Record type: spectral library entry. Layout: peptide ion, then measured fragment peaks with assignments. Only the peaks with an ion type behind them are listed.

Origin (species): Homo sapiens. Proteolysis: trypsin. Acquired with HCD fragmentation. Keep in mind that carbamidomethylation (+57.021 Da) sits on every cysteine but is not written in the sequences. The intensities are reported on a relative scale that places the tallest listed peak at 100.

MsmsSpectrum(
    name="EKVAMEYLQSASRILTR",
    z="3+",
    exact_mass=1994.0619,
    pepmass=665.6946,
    mz=[136.076,175.119,240.134,258.145,339.202,357.214,389.252,572.846,654.379,718.893,728.450,784.421,819.937,869.469],
    intensity=[9,21,71,11,11,35,5,11,44,36,6,68,97,100],
    label=["immonium Y","y1+","b2-H2O+","b2+","b3-H2O+","b3+","y3+","y10++","y11++","y12++","y6-NH3+","y13++","y14++","y15++"]
)
ID confidence: confident

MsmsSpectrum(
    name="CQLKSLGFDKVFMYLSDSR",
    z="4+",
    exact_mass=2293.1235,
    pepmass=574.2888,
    mz=[158.092,173.128,175.118,201.121,244.129,245.124,247.143,262.149,271.083,272.069,289.095,377.177,402.177,447.188,464.208,530.274,577.291,617.303,712.376,740.351,787.419,871.389,1018.464,1049.499,1117.533],
    intensity=[3,2,5,3,3,10,10,100,3,5,30,5,12,3,69,3,42,4,10,28,3,5,13,9,4],
    label=["y1-NH3+","internal SL-CO","y1+","internal SL","internal DK","y2-NH3+","internal VF","y2+","b2-H2O+","b2-NH3+","b2+","y3+","b3+","y4-NH3+","y4+","b4+","y5+","b5+","b12++","y6+","b7+","y7+","y8+","b9+","y9+"]
)
ID confidence: confident

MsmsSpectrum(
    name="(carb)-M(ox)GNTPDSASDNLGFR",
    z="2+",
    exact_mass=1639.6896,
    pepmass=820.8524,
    mz=[120.080,163.054,172.071,175.118,191.048,213.087,216.098,273.119,322.186,345.088,379.209,446.136,463.162,589.777,590.280,606.340,721.366,808.399,879.433,966.462,1161.520,1178.545,1179.547],
    intensity=[7,12,8,30,75,7,12,25,7,23,26,11,26,8,8,55,9,40,21,66,8,99,100],
    label=["immonium F","a1+","internal GN","y1+","b1+","internal PD","internal NT","internal GNT","y2+","b3-NH3+","y3+","b4-NH3+","b4+","y11++","y11++ isotope","y5+","y6+","y7+","y8+","y9+","y11-NH3+","y11+","y11+ isotope"]
)
ID confidence: confident

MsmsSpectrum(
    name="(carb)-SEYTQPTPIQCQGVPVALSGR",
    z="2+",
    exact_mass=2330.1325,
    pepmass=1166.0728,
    mz=[230.114,232.140,242.077,260.088,319.172,393.179,395.157,423.150,432.257,503.295,506.188,524.198,537.303,634.245,699.415,741.401,741.898,840.448,840.952,855.504,895.976,904.474,983.559,1143.588,1271.640,1481.789,1661.857,1679.895],
    intensity=[3,7,9,9,20,4,4,20,8,19,17,20,3,4,100,10,10,25,30,10,7,9,4,10,16,39,3,63],
    label=["internal TQ","y2+","b2-H2O+","b2+","y3+","internal YTQ","a3+","b3+","y4+","y5+","b4-H2O+","b4+","internal PTPIQ","b5-H2O+","y7+","y14++","y14++ isotope","y16++","y16++ isotope","y9+","y17-NH3++","y17++","y10+","y11+","y12+","y14+","y16-H2O+","y16+"]
)
ID confidence: confident